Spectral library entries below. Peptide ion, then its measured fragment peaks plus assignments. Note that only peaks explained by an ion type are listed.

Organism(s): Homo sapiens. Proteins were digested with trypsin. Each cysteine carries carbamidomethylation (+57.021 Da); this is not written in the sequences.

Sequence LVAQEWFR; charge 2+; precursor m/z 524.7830
m/z:120.081; rel:18; id:Imm-F / m/z:143.118; rel:2; id:int(VA-CO) / m/z:158.093; rel:3; id:y1-NH3 / m/z:159.091; rel:4; id:Imm-W / m/z:171.113; rel:2; id:int(VA) / m/z:175.119; rel:17; id:y1 /
m/z:185.165; rel:45; id:a2 / m/z:200.103; rel:4; id:int(AQ) / m/z:213.160; rel:15; id:b2 / m/z:258.108; rel:2; id:int(QE) / m/z:305.160; rel:4; id:y2-NH3 / m/z:322.187; rel:3; id:y2 /
m/z:329.145; rel:3; id:int(AQE) / m/z:374.182; rel:3; id:y5-H2O++ / m/z:491.237; rel:3; id:y3-NH3 / m/z:508.268; rel:12; id:y3 / m/z:637.303; rel:14; id:y4 / m/z:748.345; rel:6; id:y5-NH3 /
m/z:765.367; rel:17; id:y5 / m/z:819.375; rel:4; id:y6-NH3 / m/z:836.403; rel:100; id:y6 / m/z:935.471; rel:14; id:y7
ID confidence: 0.99

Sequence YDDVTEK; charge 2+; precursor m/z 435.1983
m/z:129.102; rel:35; id:y1-H2O / m/z:130.086; rel:13; id:y1-NH3 / m/z:136.076; rel:100; id:Imm-Y / m/z:147.113; rel:21; id:y1 / m/z:251.104; rel:6; id:a2 / m/z:258.146; rel:6; id:y2-H2O /
m/z:276.156; rel:4; id:y2 / m/z:359.192; rel:3; id:y3-H2O / m/z:377.204; rel:12; id:y3 / m/z:476.272; rel:7; id:y4 / m/z:591.303; rel:15; id:y5 / m/z:688.324; rel:2; id:y6-H2O /
m/z:706.326; rel:27; id:y6
ID confidence: 0.99

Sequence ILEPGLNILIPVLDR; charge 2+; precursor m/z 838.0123
m/z:155.082; rel:8; id:int(PG) / m/z:175.119; rel:13; id:y1 / m/z:199.180; rel:24; id:a2 / m/z:200.140; rel:2; id:int(LN-CO) / m/z:227.175; rel:18; id:b2 / m/z:228.134; rel:3; id:int(LN) /
m/z:243.134; rel:4; id:int(LE) / m/z:268.166; rel:8; id:int(PGL) / m/z:341.218; rel:3; id:int(LNI) / m/z:356.216; rel:4; id:b3 / m/z:382.209; rel:12; id:int(PGLN) / m/z:403.229; rel:2; id:y3 /
m/z:495.291; rel:11; id:int(PGLNI) / m/z:599.351; rel:66; id:y5 / m/z:608.380; rel:9; id:int(PGLNIL) / m/z:651.897; rel:3; id:y12-NH3++ / m/z:712.433; rel:28; id:y6 / m/z:719.412; rel:3; id:b7-H2O /
m/z:720.385; rel:2; id:b7-NH3 / m/z:825.518; rel:60; id:y7 / m/z:850.514; rel:2; id:b8 / m/z:938.607; rel:22; id:y8 / m/z:1052.652; rel:42; id:y9 / m/z:1165.735; rel:5; id:y10 /
m/z:1222.758; rel:8; id:y11 / m/z:1319.804; rel:100; id:y12 / m/z:1448.829; rel:6; id:y13
ID confidence: 0.99